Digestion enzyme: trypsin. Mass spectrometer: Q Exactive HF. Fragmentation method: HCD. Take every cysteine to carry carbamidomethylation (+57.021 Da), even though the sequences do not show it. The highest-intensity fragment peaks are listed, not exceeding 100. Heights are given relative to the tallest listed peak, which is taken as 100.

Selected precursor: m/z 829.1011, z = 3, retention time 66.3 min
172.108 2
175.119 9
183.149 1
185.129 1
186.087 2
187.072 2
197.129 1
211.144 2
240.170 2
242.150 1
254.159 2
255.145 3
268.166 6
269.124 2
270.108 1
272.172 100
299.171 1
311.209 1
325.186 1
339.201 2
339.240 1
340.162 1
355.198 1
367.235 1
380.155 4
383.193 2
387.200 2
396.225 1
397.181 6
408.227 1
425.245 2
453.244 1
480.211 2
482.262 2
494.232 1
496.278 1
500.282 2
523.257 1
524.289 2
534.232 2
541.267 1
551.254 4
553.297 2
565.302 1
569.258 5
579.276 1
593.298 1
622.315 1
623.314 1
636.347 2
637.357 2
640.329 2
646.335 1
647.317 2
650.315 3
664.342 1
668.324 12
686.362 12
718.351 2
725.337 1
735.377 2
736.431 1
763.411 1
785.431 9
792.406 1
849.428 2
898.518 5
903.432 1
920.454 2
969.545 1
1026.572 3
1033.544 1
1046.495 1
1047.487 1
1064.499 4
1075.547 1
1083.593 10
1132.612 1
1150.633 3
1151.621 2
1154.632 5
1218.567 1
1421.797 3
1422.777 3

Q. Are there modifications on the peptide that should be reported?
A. Modifications to report: none.

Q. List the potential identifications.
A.
  DADGPLVGPGNAPGLAGGALVWLDPR | 99%

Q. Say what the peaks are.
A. 175.119 -> y1 | 272.172 -> y2 | 387.200 -> y3 | 500.282 -> y4 | 686.362 -> y5 | 785.431 -> y6 | 898.518 -> y7 | 969.545 -> y8 | 1026.572 -> y9 | 1083.593 -> y10 | 1154.632 -> y11 | 1421.797 -> y14 | 187.072 -> b2 | 569.258 -> b6 | 668.324 -> b7 | 725.337 -> b8 | 1064.499 -> b12 | 1218.567 -> b14 | 254.159 -> y2-18 | 255.145 -> y2-17 | 650.315 -> b7-18 | 1046.495 -> b12-18 | 1047.487 -> b12-17 | 640.329 -> a7 | 183.149 -> internal PL-28 | 185.129 -> internal LA | 186.087 -> internal NA | 211.144 -> internal PL | 242.150 -> internal GLA | 268.166 -> internal GPL | 269.124 -> internal PGN | 270.108 -> internal DGP | 299.171 -> internal GLAG | 339.201 -> internal APGL | 340.162 -> internal PGNA | 367.235 -> internal GPLV | 383.193 -> internal DGPL | 396.225 -> internal PGLAG | 453.244 -> internal PGLAGG | 494.232 -> internal PGNAPG

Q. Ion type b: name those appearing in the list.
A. b2, b6, b7, b8, b12 and b14.

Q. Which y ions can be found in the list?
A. y1, y2, y3, y4, y5, y6, y7, y8, y9, y10, y11 and y14.

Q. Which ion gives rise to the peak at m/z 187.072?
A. The signal at m/z 187.072 corresponds to b2, namely the first 2 residues (DA), charge 1+.